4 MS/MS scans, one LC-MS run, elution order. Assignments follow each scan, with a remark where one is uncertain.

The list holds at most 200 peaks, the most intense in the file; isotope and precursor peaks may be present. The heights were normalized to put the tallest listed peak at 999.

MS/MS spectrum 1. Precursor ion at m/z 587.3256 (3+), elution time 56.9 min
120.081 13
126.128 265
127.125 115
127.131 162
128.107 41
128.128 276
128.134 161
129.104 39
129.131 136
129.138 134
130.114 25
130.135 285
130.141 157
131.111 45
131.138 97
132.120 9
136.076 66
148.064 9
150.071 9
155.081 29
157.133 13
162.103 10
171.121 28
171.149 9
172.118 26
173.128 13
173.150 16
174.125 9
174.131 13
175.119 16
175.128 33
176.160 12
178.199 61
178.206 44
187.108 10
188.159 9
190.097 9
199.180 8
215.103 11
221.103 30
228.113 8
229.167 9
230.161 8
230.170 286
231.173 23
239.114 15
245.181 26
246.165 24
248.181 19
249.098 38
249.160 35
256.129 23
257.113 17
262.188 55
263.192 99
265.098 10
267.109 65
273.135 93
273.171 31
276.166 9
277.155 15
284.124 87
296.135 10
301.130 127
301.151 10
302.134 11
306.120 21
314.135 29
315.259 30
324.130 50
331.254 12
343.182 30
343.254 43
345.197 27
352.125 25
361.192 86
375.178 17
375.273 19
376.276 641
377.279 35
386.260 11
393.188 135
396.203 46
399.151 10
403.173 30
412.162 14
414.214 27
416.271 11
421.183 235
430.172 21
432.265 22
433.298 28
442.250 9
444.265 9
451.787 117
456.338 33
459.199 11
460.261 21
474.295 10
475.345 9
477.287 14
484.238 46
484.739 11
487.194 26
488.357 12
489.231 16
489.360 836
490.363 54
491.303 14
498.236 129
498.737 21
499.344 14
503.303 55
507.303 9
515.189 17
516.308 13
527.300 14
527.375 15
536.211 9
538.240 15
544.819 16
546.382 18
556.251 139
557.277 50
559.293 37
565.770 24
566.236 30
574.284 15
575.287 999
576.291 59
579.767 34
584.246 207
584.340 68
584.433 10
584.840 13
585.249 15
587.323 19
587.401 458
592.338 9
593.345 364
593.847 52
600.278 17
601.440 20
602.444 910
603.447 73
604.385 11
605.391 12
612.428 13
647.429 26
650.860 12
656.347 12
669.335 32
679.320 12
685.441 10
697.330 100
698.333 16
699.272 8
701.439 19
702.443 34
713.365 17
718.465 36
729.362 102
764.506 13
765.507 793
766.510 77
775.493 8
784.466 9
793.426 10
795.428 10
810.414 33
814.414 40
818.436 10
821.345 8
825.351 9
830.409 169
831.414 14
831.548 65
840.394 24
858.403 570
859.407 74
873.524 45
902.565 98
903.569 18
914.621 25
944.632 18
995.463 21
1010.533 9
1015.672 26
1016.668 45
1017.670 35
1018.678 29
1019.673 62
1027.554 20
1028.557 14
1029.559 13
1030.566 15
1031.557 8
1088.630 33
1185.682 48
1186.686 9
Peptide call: none found

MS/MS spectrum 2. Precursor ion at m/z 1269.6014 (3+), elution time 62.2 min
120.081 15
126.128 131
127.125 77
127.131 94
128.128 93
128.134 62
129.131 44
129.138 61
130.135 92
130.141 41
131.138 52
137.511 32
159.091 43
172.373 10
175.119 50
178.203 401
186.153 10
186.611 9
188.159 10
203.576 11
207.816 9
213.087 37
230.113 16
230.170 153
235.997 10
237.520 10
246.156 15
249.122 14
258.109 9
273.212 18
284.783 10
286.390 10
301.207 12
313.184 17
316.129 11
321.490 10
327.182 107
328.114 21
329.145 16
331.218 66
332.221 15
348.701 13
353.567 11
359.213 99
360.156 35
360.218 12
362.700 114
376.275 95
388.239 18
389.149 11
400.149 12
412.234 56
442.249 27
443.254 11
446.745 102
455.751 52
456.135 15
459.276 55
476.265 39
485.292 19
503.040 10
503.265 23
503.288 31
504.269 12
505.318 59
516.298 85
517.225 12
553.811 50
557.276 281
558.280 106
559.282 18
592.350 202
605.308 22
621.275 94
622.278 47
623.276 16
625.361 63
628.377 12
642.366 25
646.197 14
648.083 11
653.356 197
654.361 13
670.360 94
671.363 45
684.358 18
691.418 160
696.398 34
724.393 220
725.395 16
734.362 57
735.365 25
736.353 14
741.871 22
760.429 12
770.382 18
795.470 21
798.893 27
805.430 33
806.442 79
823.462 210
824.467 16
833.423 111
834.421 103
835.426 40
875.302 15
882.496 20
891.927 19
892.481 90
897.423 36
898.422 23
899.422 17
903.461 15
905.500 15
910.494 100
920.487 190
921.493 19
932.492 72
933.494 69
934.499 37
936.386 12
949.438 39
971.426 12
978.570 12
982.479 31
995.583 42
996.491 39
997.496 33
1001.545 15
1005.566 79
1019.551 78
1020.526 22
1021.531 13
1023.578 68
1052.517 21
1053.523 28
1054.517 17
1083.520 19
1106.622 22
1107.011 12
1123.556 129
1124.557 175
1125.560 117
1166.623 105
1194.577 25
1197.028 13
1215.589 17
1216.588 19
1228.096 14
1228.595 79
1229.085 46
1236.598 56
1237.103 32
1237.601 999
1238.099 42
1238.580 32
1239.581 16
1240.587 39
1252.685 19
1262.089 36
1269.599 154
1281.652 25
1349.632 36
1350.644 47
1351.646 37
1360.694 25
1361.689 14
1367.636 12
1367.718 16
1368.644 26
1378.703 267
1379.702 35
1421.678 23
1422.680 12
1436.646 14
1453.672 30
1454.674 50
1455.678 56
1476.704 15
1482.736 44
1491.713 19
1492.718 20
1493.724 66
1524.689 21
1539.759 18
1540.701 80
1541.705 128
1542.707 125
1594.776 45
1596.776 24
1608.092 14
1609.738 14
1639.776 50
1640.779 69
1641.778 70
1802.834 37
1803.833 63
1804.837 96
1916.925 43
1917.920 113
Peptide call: (tmt)-ASAGHAVSITQDDGGADDWETDPDFVNDVSEK(tmt) (90%)
Calculated monoisotopic mass: 3805.7597 Da
Ions assigned: immonium F (120.081); reporter ion (126.128); reporter ion (127.125); reporter ion (127.131); reporter ion (128.128); reporter ion (128.134); reporter ion (129.131); reporter ion (129.138); reporter ion (130.135); reporter ion (130.141); reporter ion (131.138); immonium W (159.091); internal-DP (213.087); internal-TQ (230.113); whole tag (230.170); a1 (273.212); b1 (301.207); internal-WE (316.129); b5++ (327.182); internal-DPD (328.114); internal-VND (329.145); internal-PDF (360.156); b6++ (362.700); y1 (376.275); b2 (388.239); b7++ (412.234); b8-H2O++ (446.745); b8++ (455.751); b3 (459.276); b9-H2O++ (503.288); y2 (505.318); b4 (516.298); b10-H2O++ (553.811); y3 (592.350); a5 (625.361); b5 (653.356); b5 iso1 (654.361); b12++ (684.358); y4 (691.418); a6 (696.398); b6 (724.393); b6 iso1 (725.395); b13++ (741.871); b14++ (770.382); a7 (795.470); b15++ (798.893); y5 (806.442); b7 (823.462); b7 iso1 (824.467); a8 (882.496); b17++ (891.927); b8-H2O (892.481); y6-NH3 (903.461); b8 (910.494); y6 (920.487); y6 iso1 (921.493); b18++ (949.438); a9 (995.583); y7-H2O (1001.545); b9-H2O (1005.566); y7 (1019.551); b9 (1023.578); b10-H2O (1106.622); y8 (1166.623); b11 (1252.685); p+++ (1269.599); y9 (1281.652); y10-H2O (1360.694); y10-H2O iso1 (1361.689); b12 (1367.718); y10 (1378.703); y10 iso1 (1379.702); y11-NH3 (1476.704); b13 (1482.736); y11 (1493.724); b14 (1539.759); y12 (1594.776); b15 (1596.776)

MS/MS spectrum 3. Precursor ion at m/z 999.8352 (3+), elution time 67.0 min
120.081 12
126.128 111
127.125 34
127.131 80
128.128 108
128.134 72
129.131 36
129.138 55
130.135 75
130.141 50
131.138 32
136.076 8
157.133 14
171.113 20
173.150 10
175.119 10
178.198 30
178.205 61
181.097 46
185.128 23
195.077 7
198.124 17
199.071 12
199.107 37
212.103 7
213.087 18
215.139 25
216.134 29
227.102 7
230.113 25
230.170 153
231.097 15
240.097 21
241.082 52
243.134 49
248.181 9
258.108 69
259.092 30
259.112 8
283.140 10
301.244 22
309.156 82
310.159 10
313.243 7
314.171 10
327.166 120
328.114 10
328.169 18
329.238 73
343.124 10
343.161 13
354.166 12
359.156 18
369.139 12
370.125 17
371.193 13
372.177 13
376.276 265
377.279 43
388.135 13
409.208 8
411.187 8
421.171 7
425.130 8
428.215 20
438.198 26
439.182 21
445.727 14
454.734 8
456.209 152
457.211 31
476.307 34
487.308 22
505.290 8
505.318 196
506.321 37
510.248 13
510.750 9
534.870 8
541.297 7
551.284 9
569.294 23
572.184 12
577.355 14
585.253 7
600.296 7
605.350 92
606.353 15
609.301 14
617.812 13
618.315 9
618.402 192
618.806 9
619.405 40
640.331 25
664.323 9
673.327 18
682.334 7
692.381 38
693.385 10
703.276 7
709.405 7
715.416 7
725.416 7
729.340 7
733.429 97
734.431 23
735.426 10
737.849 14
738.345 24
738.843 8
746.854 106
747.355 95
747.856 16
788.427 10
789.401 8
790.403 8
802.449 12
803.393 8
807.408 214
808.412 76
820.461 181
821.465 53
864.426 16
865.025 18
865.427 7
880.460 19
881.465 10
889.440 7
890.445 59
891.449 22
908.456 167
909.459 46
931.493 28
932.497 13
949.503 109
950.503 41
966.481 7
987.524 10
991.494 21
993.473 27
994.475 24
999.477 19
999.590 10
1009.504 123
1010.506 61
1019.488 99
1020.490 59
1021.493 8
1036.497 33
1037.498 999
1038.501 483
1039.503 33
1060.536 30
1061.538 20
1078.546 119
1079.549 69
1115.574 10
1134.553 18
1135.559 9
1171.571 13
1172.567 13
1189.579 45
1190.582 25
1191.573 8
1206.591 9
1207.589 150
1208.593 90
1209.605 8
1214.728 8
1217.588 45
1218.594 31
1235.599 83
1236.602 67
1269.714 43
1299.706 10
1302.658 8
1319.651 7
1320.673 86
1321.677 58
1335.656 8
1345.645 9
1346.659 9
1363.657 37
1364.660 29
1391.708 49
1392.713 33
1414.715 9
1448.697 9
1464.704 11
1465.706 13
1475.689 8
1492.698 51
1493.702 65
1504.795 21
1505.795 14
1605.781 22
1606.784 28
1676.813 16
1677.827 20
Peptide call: (tmt)-VFESDTEPTQELALEEESDLEK(tmt) via the M+1 peak (99%)
Calculated monoisotopic mass: 2995.4803 Da
Ions assigned: immonium F (120.081); reporter ion (126.128); reporter ion (127.125); reporter ion (127.131); reporter ion (128.128); reporter ion (128.134); reporter ion (129.131); reporter ion (129.138); reporter ion (130.135); reporter ion (130.141); reporter ion (131.138); internal-LA-CO (157.133); internal-PT-CO (171.113); internal-PT-H2O (181.097); internal-LA (185.128); internal-PT (199.107); internal-TQ-H2O (212.103); internal-TE-H2O (213.087); internal-EL-CO (215.139); internal-EP (227.102); internal-TQ (230.113); whole tag (230.170); internal-TE (231.097); internal-QE-H2O (240.097); internal-EE-H2O (241.082); internal-EL (243.134); internal-QE (258.108); internal-EE (259.092); internal-QE iso1 (259.112); a1 (301.244); internal-PTQ-H2O (309.156); internal-PTQ-H2O iso1 (310.159); internal-ELA (314.171); internal-PTQ (327.166); internal-PTQ iso1 (328.169); b1 (329.238); internal-LEE-H2O (354.166); internal-TQE (359.156); internal-EEE-H2O (370.125); internal-QEL (371.193); internal-LEE (372.177); y1 (376.276); y1 iso1 (377.279); internal-EEE (388.135); internal-EPTQ (456.209); internal-EPTQ iso1 (457.211); b2 (476.307); y2-H2O (487.308); y2 (505.318); y2 iso1 (506.321); internal-PTQEL (569.294); a3 (577.355); b3 (605.350); b3 iso1 (606.353); y3 (618.402); y3 iso1 (619.405); internal-PTQELA (640.331); b4 (692.381); b4 iso1 (693.385); y4-H2O (715.416); y4 (733.429); y4 iso1 (734.431); b5-H2O (789.401); b5-H2O iso1 (790.403); y5-H2O (802.449); b5 (807.408); b5 iso1 (808.412); y5 (820.461); y5 iso1 (821.465); a6 (880.460); a6 iso1 (881.465); b6-H2O (890.445); b6-H2O iso1 (891.449); b6 (908.456); b6 iso1 (909.459); y6-H2O (931.493); y6-H2O iso1 (932.497); y6 (949.503); y6 iso1 (950.503); a7 (1009.504); a7 iso1 (1010.506); b7-H2O (1019.488); b7-H2O iso1 (1020.490); b7-H2O iso2 (1021.493); b7 (1037.498); b7 iso1 (1038.501); b7 iso2 (1039.503); y7-H2O (1060.536); y7-H2O iso1 (1061.538); y7 (1078.546); y7 iso1 (1079.549); b8 (1134.553); b8 iso1 (1135.559); y8-H2O (1189.579); y8-H2O iso1 (1190.582); y8 (1207.589); y8 iso1 (1208.593); y8 iso2 (1209.605); b9-H2O (1217.588); b9-H2O iso1 (1218.594); b9 (1235.599); b9 iso1 (1236.602); y9-H2O (1302.658); y9 (1320.673); y9 iso1 (1321.677); a10 (1335.656); b10-H2O (1345.645); b10-H2O iso1 (1346.659); b10 (1363.657); b10 iso1 (1364.660); y10 (1391.708); y10 iso1 (1392.713); a11 (1464.704); a11 iso1 (1465.706); b11 (1492.698); b11 iso1 (1493.702); y11 (1504.795); y11 iso1 (1505.795); b12 (1605.781); b12 iso1 (1606.784); b13 (1676.813); b13 iso1 (1677.827)

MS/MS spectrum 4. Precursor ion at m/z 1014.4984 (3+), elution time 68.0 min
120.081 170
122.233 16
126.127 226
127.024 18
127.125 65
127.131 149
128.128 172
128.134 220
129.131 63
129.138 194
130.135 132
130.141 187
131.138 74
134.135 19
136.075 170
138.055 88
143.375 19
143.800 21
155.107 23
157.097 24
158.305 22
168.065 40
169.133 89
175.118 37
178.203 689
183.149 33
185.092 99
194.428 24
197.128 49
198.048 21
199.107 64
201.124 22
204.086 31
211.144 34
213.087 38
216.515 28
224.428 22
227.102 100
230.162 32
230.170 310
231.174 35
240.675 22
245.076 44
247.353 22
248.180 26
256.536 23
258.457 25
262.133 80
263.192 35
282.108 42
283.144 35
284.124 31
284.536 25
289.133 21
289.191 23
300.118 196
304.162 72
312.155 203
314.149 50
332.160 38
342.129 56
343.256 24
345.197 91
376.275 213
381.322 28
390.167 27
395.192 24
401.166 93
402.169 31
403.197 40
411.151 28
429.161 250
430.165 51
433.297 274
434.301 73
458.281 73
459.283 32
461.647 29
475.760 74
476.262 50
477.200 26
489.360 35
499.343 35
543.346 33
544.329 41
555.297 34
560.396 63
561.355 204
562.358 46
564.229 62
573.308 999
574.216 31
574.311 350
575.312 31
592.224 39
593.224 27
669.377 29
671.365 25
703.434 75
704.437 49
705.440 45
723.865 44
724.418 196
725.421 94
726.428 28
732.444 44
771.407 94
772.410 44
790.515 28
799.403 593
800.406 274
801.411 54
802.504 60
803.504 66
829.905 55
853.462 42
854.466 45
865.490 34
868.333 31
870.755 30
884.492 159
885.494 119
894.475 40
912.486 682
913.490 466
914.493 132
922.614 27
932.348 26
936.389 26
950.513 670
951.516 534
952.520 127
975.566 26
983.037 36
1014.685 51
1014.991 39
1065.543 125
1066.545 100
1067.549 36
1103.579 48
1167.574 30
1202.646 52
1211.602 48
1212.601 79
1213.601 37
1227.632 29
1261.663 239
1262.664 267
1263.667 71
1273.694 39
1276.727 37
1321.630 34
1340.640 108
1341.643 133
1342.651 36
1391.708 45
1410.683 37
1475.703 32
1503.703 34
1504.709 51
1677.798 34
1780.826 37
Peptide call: (tmt)-DLDPELPSDEYFEPVDPEYQGK(tmt) via the M+1 peak (99%)
Calculated monoisotopic mass: 3039.4643 Da
Ions assigned: immonium F (120.081); reporter ion (126.127); reporter ion (127.125); reporter ion (127.131); reporter ion (128.128); reporter ion (128.134); reporter ion (129.131); reporter ion (129.138); reporter ion (130.135); reporter ion (130.141); reporter ion (131.138); immonium Y (136.075); internal-PS-CO (157.097); internal-PV-CO (169.133); internal-LP-CO (183.149); internal-PS (185.092); internal-PV (197.128); internal-PE-CO (199.107); internal-LP (211.144); internal-DP (213.087); internal-PE (227.102); whole tag (230.170); whole tag iso1 (231.174); internal-DE (245.076); internal-PSD-H2O (282.108); internal-PSD (300.118); internal-PVD (312.155); internal-DPE (342.129); b1 (345.197); y1 (376.275); internal-PEY (390.167); internal-PSDE (429.161); internal-PSDE iso1 (430.165); y2 (433.297); y2 iso1 (434.301); b2 (458.281); b2 iso1 (459.283); y6++ (475.760); y6++ iso1 (476.262); y3-H2O (543.346); y3-NH3 (544.329); b3-H2O (555.297); y3 (561.355); y3 iso1 (562.358); b3 (573.308); b3 iso1 (574.311); b3 iso2 (575.312); internal-PSDEY (592.224); internal-PSDEY iso1 (593.224); y4 (724.418); y4 iso1 (725.421); y4 iso2 (726.428); a5 (771.407); a5 iso1 (772.410); b5 (799.403); b5 iso1 (800.406); b5 iso2 (801.411); y5 (853.462); y5 iso1 (854.466); a6 (884.492); a6 iso1 (885.494); b6-H2O (894.475); b6 (912.486); b6 iso1 (913.490); b6 iso2 (914.493); y6 (950.513); y6 iso1 (951.516); y6 iso2 (952.520); y7 (1065.543); y7 iso1 (1066.545); y7 iso2 (1067.549); b9 (1211.602); b9 iso1 (1212.601); b9 iso2 (1213.601); y9 (1261.663); y9 iso1 (1262.664); y9 iso2 (1263.667); b10 (1340.640); b10 iso1 (1341.643); b10 iso2 (1342.651); a11 (1475.703); b11 (1503.703); b11 iso1 (1504.709)

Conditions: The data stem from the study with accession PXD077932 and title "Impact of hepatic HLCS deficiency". The sample material stems from Mus musculus. Sample conditions: run type: fraction series; material: liver; genotype: Hlcs floxed; time: 24 h fasted; tmt mix: eGFP-injected control and iCre-injected Hlcs liver knockout; fraction: 24. Digestion protease: trypsin. The peptide ions were fragmented by HCD; the mass spectrometer was Orbitrap Fusion Lumos.